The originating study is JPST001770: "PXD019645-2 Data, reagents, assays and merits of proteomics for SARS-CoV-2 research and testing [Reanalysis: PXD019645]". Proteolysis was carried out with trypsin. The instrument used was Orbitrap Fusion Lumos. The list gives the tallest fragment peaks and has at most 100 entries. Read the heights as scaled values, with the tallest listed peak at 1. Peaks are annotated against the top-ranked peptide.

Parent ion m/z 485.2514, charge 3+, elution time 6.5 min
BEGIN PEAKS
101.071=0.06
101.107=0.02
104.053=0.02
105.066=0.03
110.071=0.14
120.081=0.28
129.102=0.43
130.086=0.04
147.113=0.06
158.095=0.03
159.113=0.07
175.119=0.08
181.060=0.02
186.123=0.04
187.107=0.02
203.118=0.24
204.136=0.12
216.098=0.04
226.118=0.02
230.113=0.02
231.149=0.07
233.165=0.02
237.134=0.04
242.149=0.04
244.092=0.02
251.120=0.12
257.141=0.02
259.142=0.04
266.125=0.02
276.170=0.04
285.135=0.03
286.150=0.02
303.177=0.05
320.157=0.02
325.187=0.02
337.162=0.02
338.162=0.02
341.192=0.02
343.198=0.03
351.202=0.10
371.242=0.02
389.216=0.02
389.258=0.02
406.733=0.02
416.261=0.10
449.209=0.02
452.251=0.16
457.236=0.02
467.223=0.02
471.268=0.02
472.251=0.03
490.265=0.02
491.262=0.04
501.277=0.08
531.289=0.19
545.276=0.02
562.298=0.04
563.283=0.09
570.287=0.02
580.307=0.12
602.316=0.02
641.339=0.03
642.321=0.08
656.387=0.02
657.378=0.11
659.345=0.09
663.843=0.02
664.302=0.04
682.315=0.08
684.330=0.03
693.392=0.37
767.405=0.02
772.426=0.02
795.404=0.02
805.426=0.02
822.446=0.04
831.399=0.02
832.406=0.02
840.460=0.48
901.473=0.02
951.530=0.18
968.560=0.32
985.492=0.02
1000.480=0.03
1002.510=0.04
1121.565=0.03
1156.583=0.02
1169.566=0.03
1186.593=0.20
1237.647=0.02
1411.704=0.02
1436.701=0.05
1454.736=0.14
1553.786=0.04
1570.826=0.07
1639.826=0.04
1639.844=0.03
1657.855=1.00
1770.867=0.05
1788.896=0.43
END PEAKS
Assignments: Q immonium at 101.071, H immonium at 110.071, y1 at 175.119, b2 at 216.098, y4-H2O++ at 257.141, y2-NH3 at 286.150, y2 at 303.177, y3 at 416.261, y4 at 531.289, y9++ at 570.287, y5-H2O at 641.339, y5-NH3 at 642.321, y5 at 659.345, b6-H2O at 664.302, b6 at 682.315, a7 at 767.405, y6 at 772.426, b7 at 795.404, y7 at 901.473, y8-NH3 at 985.492, y9-H2O at 1121.565
Top hit: SQVHTELQDLQR - 90%
Mods: none; Monoisotopic mass: 1452.7321 Da; Precursor mass error: +0.2 ppm; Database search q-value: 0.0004; Observed mass: 1452.732 Da; Order not shown by the fragments: S1-Q2, H4-T5